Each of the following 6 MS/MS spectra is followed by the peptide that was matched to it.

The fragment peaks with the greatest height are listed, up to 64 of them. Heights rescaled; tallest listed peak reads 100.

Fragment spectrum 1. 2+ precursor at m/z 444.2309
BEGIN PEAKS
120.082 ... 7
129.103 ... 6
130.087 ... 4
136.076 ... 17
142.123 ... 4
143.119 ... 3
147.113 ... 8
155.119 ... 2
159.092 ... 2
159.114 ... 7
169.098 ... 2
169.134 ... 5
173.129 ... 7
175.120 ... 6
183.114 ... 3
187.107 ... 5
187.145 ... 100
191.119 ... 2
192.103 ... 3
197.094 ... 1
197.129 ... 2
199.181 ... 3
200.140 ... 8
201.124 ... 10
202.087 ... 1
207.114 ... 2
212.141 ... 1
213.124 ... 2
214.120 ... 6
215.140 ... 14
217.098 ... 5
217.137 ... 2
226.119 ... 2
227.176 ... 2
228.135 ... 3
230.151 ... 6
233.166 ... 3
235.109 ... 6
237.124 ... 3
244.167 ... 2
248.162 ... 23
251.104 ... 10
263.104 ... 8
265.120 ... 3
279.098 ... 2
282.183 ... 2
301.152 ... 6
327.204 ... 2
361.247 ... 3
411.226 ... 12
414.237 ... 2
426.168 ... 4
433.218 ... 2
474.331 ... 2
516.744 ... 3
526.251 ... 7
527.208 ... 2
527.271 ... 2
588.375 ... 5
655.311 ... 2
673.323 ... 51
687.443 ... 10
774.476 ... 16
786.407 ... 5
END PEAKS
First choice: TLFDYTK, 99%
Theoretical neutral mass: 886.4436 Da
Precursor error: +4.1 ppm
Bonds covered: 6 of 6
From protein: Uncharacterized protein (MGAL_10B068679, A0A8B6CG35)
Order not fixed by the main ion series: none
Explained peaks:
BEGIN PEAKS
120.082 ... 7 immonium F
129.103 ... 6 y(1)-H2O
130.087 ... 4 y(1)-NH3
136.076 ... 17 immonium Y
142.123 ... 4 unassigned
143.119 ... 3 unassigned
147.113 ... 8 y(1)
155.119 ... 2 unassigned
159.092 ... 2 unassigned
159.114 ... 7 unassigned
169.098 ... 2 unassigned
169.134 ... 5 unassigned
173.129 ... 7 unassigned
175.120 ... 6 unassigned
183.114 ... 3 unassigned
187.107 ... 5 unassigned
187.145 ... 100 a(2)
191.119 ... 2 unassigned
192.103 ... 3 unassigned
197.094 ... 1 unassigned
197.129 ... 2 b(2)-H2O
199.181 ... 3 unassigned
200.140 ... 8 unassigned
201.124 ... 10 unassigned
202.087 ... 1 unassigned
207.114 ... 2 unassigned
212.141 ... 1 unassigned
213.124 ... 2 unassigned
214.120 ... 6 unassigned
215.140 ... 14 b(2)
217.098 ... 5 unassigned
217.137 ... 2 unassigned
226.119 ... 2 unassigned
227.176 ... 2 unassigned
228.135 ... 3 unassigned
230.151 ... 6 y(2)-H2O
233.166 ... 3 unassigned
235.109 ... 6 internal FD-CO
237.124 ... 3 internal YT-CO
244.167 ... 2 unassigned
248.162 ... 23 y(2)
251.104 ... 10 internal DY-CO
263.104 ... 8 internal FD
265.120 ... 3 internal YT
279.098 ... 2 internal DY
282.183 ... 2 unassigned
301.152 ... 6 unassigned
327.204 ... 2 unassigned
361.247 ... 3 unassigned
411.226 ... 12 y(3)
414.237 ... 2 unassigned
426.168 ... 4 internal FDY
433.218 ... 2 unassigned
474.331 ... 2 unassigned
516.744 ... 3 unassigned
526.251 ... 7 y(4)
527.208 ... 2 unassigned
527.271 ... 2 unassigned
588.375 ... 5 unassigned
655.311 ... 2 y(5)-H2O
673.323 ... 51 y(5)
687.443 ... 10 unassigned
774.476 ... 16 unassigned
786.407 ... 5 y(6)
END PEAKS

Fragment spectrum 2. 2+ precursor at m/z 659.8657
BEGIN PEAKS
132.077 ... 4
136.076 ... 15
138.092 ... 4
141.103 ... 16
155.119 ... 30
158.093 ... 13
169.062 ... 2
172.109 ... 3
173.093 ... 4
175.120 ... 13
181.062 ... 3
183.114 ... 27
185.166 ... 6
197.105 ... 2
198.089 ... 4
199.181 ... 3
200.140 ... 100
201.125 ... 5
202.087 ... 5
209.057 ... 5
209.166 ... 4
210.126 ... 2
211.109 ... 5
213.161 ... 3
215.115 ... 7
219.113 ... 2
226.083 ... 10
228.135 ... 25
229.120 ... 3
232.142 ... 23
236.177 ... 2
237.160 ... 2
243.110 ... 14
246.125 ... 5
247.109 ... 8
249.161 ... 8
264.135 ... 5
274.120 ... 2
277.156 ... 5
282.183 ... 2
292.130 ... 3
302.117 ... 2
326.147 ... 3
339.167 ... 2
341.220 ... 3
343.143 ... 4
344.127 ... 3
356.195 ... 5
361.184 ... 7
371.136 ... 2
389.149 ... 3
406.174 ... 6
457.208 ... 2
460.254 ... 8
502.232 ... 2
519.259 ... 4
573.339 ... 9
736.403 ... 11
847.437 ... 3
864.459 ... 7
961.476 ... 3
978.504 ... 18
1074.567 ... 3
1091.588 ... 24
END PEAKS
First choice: NILNQYLVEGR, 99%
Theoretical neutral mass: 1317.7041 Da
Precursor error: +9.7 ppm
Bonds covered: 9 of 10
From protein: Translocon-associated protein subunit beta (MGAL_10B021019, A0A8B6E3A2)
Order not fixed by the main ion series: N1-I2
Explained peaks:
BEGIN PEAKS
132.077 ... 4 unassigned
136.076 ... 15 immonium Y
138.092 ... 4 unassigned
141.103 ... 16 unassigned
155.119 ... 30 unassigned
158.093 ... 13 y(1)-NH3
169.062 ... 2 unassigned
172.109 ... 3 unassigned
173.093 ... 4 unassigned
175.120 ... 13 y(1)
181.062 ... 3 unassigned
183.114 ... 27 unassigned
185.166 ... 6 internal LV-CO
197.105 ... 2 unassigned
198.089 ... 4 unassigned
199.181 ... 3 unassigned
200.140 ... 100 a(2)
201.125 ... 5 internal VE-CO
202.087 ... 5 unassigned
209.057 ... 5 unassigned
209.166 ... 4 unassigned
210.126 ... 2 b(2)-H2O
211.109 ... 5 b(2)-NH3
213.161 ... 3 internal LV
215.115 ... 7 y(2)-NH3
219.113 ... 2 unassigned
226.083 ... 10 unassigned
228.135 ... 25 b(2)
229.120 ... 3 internal VE
232.142 ... 23 y(2)
236.177 ... 2 unassigned
237.160 ... 2 unassigned
243.110 ... 14 internal NQ
246.125 ... 5 unassigned
247.109 ... 8 unassigned
249.161 ... 8 internal YL-CO
264.135 ... 5 internal QY-CO
274.120 ... 2 unassigned
277.156 ... 5 internal YL
282.183 ... 2 unassigned
292.130 ... 3 internal QY
302.117 ... 2 unassigned
326.147 ... 3 unassigned
339.167 ... 2 unassigned
341.220 ... 3 b(3)
343.143 ... 4 unassigned
344.127 ... 3 unassigned
356.195 ... 5 internal LNQ
361.184 ... 7 y(3)
371.136 ... 2 unassigned
389.149 ... 3 unassigned
406.174 ... 6 internal NQY
457.208 ... 2 unassigned
460.254 ... 8 y(4)
502.232 ... 2 unassigned
519.259 ... 4 internal LNQY
573.339 ... 9 y(5)
736.403 ... 11 y(6)
847.437 ... 3 y(7)-NH3
864.459 ... 7 y(7)
961.476 ... 3 y(8)-NH3
978.504 ... 18 y(8)
1074.567 ... 3 y(9)-NH3
1091.588 ... 24 y(9)
END PEAKS

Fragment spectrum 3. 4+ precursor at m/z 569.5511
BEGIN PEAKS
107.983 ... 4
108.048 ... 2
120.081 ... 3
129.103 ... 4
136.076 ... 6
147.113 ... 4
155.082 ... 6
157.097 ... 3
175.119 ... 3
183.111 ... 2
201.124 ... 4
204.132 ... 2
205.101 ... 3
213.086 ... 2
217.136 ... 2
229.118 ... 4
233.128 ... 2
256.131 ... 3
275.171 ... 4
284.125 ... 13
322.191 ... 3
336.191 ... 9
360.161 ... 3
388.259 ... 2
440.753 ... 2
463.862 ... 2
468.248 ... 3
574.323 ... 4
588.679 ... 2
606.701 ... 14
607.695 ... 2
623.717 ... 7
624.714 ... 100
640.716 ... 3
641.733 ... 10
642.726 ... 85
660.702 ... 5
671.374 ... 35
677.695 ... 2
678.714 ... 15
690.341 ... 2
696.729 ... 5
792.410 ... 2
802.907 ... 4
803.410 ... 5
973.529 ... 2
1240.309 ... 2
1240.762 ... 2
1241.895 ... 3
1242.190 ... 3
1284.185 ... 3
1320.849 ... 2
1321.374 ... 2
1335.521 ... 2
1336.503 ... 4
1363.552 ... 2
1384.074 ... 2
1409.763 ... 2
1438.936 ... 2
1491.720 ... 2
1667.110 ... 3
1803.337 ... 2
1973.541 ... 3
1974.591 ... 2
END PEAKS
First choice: IDMLKKTEEAC(+57.02)ATLPGELAGK, 90%
Theoretical neutral mass: 2274.1600 Da
Precursor error: +6.7 ppm
Bonds covered: 9 of 20
From protein: Arginine kinase (MGAL_10B039074, A0A8B6G3L2)
Order not fixed by the main ion series: I1-D2, L4-T13, G16-E17
Explained peaks:
BEGIN PEAKS
107.983 ... 4 unassigned
108.048 ... 2 unassigned
120.081 ... 3 unassigned
129.103 ... 4 y(1)-H2O
136.076 ... 6 unassigned
147.113 ... 4 y(1)
155.082 ... 6 unassigned
157.097 ... 3 unassigned
175.119 ... 3 unassigned
183.111 ... 2 unassigned
201.124 ... 4 a(2)
204.132 ... 2 y(2)
205.101 ... 3 unassigned
213.086 ... 2 unassigned
217.136 ... 2 unassigned
229.118 ... 4 b(2)
233.128 ... 2 unassigned
256.131 ... 3 unassigned
275.171 ... 4 y(3)
284.125 ... 13 unassigned
322.191 ... 3 unassigned
336.191 ... 9 y(7)++
360.161 ... 3 b(3)
388.259 ... 2 y(4)
440.753 ... 2 unassigned
463.862 ... 2 unassigned
468.248 ... 3 unassigned
574.323 ... 4 y(6)
588.679 ... 2 unassigned
606.701 ... 14 unassigned
607.695 ... 2 unassigned
623.717 ... 7 unassigned
624.714 ... 100 unassigned
640.716 ... 3 unassigned
641.733 ... 10 unassigned
642.726 ... 85 unassigned
660.702 ... 5 unassigned
671.374 ... 35 y(7)
677.695 ... 2 unassigned
678.714 ... 15 unassigned
690.341 ... 2 unassigned
696.729 ... 5 unassigned
792.410 ... 2 unassigned
802.907 ... 4 b(14)++
803.410 ... 5 b(14)++ 13C
973.529 ... 2 unassigned
1240.309 ... 2 unassigned
1240.762 ... 2 unassigned
1241.895 ... 3 unassigned
1242.190 ... 3 unassigned
1284.185 ... 3 unassigned
1320.849 ... 2 unassigned
1321.374 ... 2 unassigned
1335.521 ... 2 unassigned
1336.503 ... 4 unassigned
1363.552 ... 2 unassigned
1384.074 ... 2 unassigned
1409.763 ... 2 unassigned
1438.936 ... 2 unassigned
1491.720 ... 2 b(13)
1667.110 ... 3 unassigned
1803.337 ... 2 unassigned
1973.541 ... 3 unassigned
1974.591 ... 2 unassigned
END PEAKS

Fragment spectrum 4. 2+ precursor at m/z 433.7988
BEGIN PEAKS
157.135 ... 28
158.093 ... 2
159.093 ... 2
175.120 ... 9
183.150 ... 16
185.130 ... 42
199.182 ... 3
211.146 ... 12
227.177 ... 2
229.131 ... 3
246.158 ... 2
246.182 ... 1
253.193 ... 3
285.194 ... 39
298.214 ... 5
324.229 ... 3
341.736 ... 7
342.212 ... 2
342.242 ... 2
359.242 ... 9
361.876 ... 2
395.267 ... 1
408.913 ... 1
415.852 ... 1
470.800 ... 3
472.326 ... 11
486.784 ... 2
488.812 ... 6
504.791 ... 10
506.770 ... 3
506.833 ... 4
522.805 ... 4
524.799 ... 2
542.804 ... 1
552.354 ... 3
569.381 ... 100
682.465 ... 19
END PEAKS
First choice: ALLPLLAR, 99%
Theoretical neutral mass: 865.5749 Da
Precursor error: +9.4 ppm
Bonds covered: 6 of 7
From protein: Acyl-coenzyme A oxidase (MGAL_10B014494, A0A8B6F498)
Order not fixed by the main ion series: A1-L2
Explained peaks:
BEGIN PEAKS
157.135 ... 28 a(2)
158.093 ... 2 y(1)-NH3
159.093 ... 2 unassigned
175.120 ... 9 y(1)
183.150 ... 16 internal LP-CO
185.130 ... 42 b(2)
199.182 ... 3 internal LL-CO
211.146 ... 12 internal LP
227.177 ... 2 internal LL
229.131 ... 3 y(2)-NH3
246.158 ... 2 y(2)
246.182 ... 1 unassigned
253.193 ... 3 unassigned
285.194 ... 39 y(5)++
298.214 ... 5 b(3)
324.229 ... 3 internal LLP
341.736 ... 7 y(6)++
342.212 ... 2 y(3)-NH3
342.242 ... 2 unassigned
359.242 ... 9 y(3)
361.876 ... 2 unassigned
395.267 ... 1 b(4)
408.913 ... 1 unassigned
415.852 ... 1 unassigned
470.800 ... 3 unassigned
472.326 ... 11 y(4)
486.784 ... 2 unassigned
488.812 ... 6 unassigned
504.791 ... 10 unassigned
506.770 ... 3 unassigned
506.833 ... 4 unassigned
522.805 ... 4 unassigned
524.799 ... 2 unassigned
542.804 ... 1 unassigned
552.354 ... 3 y(5)-NH3
569.381 ... 100 y(5)
682.465 ... 19 y(6)
END PEAKS

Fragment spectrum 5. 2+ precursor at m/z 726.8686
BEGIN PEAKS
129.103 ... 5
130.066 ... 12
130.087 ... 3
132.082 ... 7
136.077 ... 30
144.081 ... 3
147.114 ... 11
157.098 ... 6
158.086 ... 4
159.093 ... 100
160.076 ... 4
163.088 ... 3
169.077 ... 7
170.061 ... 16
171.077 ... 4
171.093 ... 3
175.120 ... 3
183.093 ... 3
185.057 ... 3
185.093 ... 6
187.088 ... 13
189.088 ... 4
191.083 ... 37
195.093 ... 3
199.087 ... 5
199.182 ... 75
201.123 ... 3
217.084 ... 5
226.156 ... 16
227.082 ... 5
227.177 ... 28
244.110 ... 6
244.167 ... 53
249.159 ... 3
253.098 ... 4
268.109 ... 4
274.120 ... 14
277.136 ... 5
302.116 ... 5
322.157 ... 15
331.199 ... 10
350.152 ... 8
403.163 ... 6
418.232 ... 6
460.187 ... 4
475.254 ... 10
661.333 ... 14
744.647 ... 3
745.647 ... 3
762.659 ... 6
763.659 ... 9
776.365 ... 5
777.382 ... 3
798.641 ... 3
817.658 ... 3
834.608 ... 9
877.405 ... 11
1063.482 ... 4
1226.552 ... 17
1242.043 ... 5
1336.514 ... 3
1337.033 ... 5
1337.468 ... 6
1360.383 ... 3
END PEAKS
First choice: IIYWTDWGSSPK, 99%
Theoretical neutral mass: 1451.7085 Da
Precursor error: +9.7 ppm
Bonds covered: 10 of 11
From protein: Low-density lipoprotein receptor-related protein 4 (MGAL_10B056357, A0A8B6F3V9)
Order not fixed by the main ion series: none
Explained peaks:
BEGIN PEAKS
129.103 ... 5 y(1)-H2O
130.066 ... 12 unassigned
130.087 ... 3 y(1)-NH3
132.082 ... 7 unassigned
136.077 ... 30 immonium Y
144.081 ... 3 unassigned
147.114 ... 11 y(1)
157.098 ... 6 internal SP-CO
158.086 ... 4 unassigned
159.093 ... 100 immonium W
160.076 ... 4 unassigned
163.088 ... 3 unassigned
169.077 ... 7 unassigned
170.061 ... 16 unassigned
171.077 ... 4 unassigned
171.093 ... 3 unassigned
175.120 ... 3 unassigned
183.093 ... 3 unassigned
185.057 ... 3 unassigned
185.093 ... 6 internal SP
187.088 ... 13 unassigned
189.088 ... 4 internal TD-CO
191.083 ... 37 unassigned
195.093 ... 3 unassigned
199.087 ... 5 unassigned
199.182 ... 75 a(2)
201.123 ... 3 unassigned
217.084 ... 5 internal TD
226.156 ... 16 y(2)-H2O
227.082 ... 5 unassigned
227.177 ... 28 b(2)
244.110 ... 6 internal WG
244.167 ... 53 y(2)
249.159 ... 3 unassigned
253.098 ... 4 unassigned
268.109 ... 4 unassigned
274.120 ... 14 internal DW-CO
277.136 ... 5 unassigned
302.116 ... 5 internal DW
322.157 ... 15 internal YW-CO
331.199 ... 10 y(3)
350.152 ... 8 internal YW
403.163 ... 6 internal WTD
418.232 ... 6 y(4)
460.187 ... 4 internal TDWG
475.254 ... 10 y(5)
661.333 ... 14 y(6)
744.647 ... 3 unassigned
745.647 ... 3 unassigned
762.659 ... 6 unassigned
763.659 ... 9 unassigned
776.365 ... 5 y(7)
777.382 ... 3 unassigned
798.641 ... 3 unassigned
817.658 ... 3 unassigned
834.608 ... 9 unassigned
877.405 ... 11 y(8)
1063.482 ... 4 y(9)
1226.552 ... 17 y(10)
1242.043 ... 5 unassigned
1336.514 ... 3 unassigned
1337.033 ... 5 unassigned
1337.468 ... 6 unassigned
1360.383 ... 3 unassigned
END PEAKS

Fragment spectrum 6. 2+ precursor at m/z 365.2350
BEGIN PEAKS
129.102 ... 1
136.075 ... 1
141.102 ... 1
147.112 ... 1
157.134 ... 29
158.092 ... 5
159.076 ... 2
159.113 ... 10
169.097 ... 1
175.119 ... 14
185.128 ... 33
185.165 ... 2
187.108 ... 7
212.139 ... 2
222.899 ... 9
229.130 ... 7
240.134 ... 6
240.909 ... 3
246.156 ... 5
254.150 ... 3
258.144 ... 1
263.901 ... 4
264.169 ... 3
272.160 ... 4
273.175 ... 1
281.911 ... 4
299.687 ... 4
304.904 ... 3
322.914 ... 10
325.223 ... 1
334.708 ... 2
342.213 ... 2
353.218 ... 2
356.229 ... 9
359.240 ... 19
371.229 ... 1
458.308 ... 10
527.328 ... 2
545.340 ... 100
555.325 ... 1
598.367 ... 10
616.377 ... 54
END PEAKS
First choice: IASVIAR, 99%
Theoretical neutral mass: 728.4545 Da
Precursor error: +1.3 ppm
Bonds covered: 6 of 6
From protein: phosphoenolpyruvate carboxykinase (GTP) (MGAL_10B018446, A0A8B6CG53)
Order not fixed by the main ion series: none
Explained peaks:
BEGIN PEAKS
129.102 ... 1 unassigned
136.075 ... 1 unassigned
141.102 ... 1 unassigned
147.112 ... 1 unassigned
157.134 ... 29 a(2)
158.092 ... 5 y(1)-NH3
159.076 ... 2 internal AS
159.113 ... 10 internal SV-CO
169.097 ... 1 internal SV-H2O
175.119 ... 14 y(1)
185.128 ... 33 b(2)
185.165 ... 2 unassigned
187.108 ... 7 internal SV
212.139 ... 2 unassigned
222.899 ... 9 unassigned
229.130 ... 7 y(2)-NH3
240.134 ... 6 internal ASV-H2O
240.909 ... 3 unassigned
246.156 ... 5 y(2)
254.150 ... 3 b(3)-H2O
258.144 ... 1 internal ASV
263.901 ... 4 unassigned
264.169 ... 3 y(5)-H2O++
272.160 ... 4 b(3)
273.175 ... 1 y(5)++
281.911 ... 4 unassigned
299.687 ... 4 y(6)-H2O++
304.904 ... 3 unassigned
322.914 ... 10 unassigned
325.223 ... 1 unassigned
334.708 ... 2 unassigned
342.213 ... 2 y(3)-NH3
353.218 ... 2 b(4)-H2O
356.229 ... 9 precursor-H2O++
359.240 ... 19 y(3)
371.229 ... 1 b(4)
458.308 ... 10 y(4)
527.328 ... 2 y(5)-H2O
545.340 ... 100 y(5)
555.325 ... 1 unassigned
598.367 ... 10 y(6)-H2O
616.377 ... 54 y(6)
END PEAKS

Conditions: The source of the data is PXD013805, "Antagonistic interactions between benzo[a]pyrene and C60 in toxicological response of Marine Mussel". organism=Mytilus galloprovincialis. The sample: material: digestive gland. The peptides result from digestion with trypsin. Acquired on LTQ Orbitrap Velos.